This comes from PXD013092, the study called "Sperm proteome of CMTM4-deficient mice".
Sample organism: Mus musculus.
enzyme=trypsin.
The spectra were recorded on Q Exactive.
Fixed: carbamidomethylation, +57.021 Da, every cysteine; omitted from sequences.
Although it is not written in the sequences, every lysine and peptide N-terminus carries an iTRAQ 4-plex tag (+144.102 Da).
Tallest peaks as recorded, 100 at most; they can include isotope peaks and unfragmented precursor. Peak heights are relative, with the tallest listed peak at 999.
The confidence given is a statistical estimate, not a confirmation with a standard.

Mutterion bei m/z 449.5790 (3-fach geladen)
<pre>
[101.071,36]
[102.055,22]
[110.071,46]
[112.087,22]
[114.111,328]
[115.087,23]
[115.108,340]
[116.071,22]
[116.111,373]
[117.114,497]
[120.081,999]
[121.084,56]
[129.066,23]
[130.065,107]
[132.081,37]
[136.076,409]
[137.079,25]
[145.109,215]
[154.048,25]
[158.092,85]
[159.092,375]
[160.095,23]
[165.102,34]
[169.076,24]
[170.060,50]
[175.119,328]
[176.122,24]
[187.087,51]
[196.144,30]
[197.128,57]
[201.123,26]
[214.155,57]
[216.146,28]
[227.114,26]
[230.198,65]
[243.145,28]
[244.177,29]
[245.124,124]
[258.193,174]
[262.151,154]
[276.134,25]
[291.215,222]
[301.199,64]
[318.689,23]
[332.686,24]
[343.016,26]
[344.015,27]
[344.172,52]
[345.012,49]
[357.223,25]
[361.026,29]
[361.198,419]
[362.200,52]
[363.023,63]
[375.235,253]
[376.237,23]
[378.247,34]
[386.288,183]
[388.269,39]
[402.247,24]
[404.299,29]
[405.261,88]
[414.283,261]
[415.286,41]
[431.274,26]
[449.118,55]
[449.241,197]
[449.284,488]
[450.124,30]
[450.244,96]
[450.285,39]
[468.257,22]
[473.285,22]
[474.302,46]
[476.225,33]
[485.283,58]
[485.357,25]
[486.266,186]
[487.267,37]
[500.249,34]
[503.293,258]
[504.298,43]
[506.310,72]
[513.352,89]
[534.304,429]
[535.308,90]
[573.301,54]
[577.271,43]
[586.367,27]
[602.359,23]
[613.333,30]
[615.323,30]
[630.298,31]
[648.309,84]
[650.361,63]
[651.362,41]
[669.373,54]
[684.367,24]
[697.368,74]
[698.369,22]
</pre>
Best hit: IFEYFQISR
Confidence: very strong
Modified residues: only the fixed ones
Mass error: -0.0 ppm
Protein match: Protein disulfide-isomerase-like protein of the testis (Pdilt, Q9DAN1)
Order not shown by the fragments: none
Marked peaks:
m/z 175.119: y(1)
m/z 262.151: y(2)
m/z 375.235: y(3)
m/z 503.293: y(4)
m/z 650.361: y(5)
m/z 258.193: b(1)
m/z 405.261: b(2)
m/z 534.304: b(3)
m/z 697.368: b(4)
m/z 158.092: y(1)-NH3
m/z 245.124: y(2)-NH3
m/z 357.223: y(3)-H2O
m/z 485.283: y(4)-H2O
m/z 486.266: y(4)-NH3
m/z 243.145: y(4)-H2O++
m/z 230.198: a(1)
m/z 506.310: a(3)
m/z 669.373: a(4)
m/z 201.123: int. IS
m/z 276.134: int. FQ
m/z 101.071: Q immonium
m/z 102.055: E immonium
m/z 112.087: R-NH3 immonium
m/z 120.081: F immonium
m/z 136.076: Y immonium
m/z 145.109: intact tag
m/z 114.111: tag reporter
m/z 115.108: tag reporter
m/z 116.111: tag reporter
m/z 117.114: tag reporter
m/z 121.084: F immonium M+1
m/z 137.079: Y immonium M+1
m/z 176.122: y(1) M+1
m/z 376.237: y(3) M+1
m/z 487.267: y(4)-NH3 M+1
m/z 504.298: y(4) M+1
m/z 535.308: b(3) M+1
m/z 651.362: y(5) M+1
m/z 698.369: b(4) M+1